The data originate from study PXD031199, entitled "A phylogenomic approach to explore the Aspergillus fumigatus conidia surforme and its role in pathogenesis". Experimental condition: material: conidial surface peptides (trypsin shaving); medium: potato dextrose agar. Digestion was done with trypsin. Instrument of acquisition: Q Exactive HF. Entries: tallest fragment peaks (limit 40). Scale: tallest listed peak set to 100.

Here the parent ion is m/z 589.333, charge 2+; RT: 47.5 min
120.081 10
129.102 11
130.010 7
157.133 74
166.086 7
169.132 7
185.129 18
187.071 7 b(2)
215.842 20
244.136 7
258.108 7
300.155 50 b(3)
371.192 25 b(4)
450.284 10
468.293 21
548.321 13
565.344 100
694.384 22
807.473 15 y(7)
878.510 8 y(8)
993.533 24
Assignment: ADLARPLEPVP
ID confidence: 0.40
Next best: something else (0.60)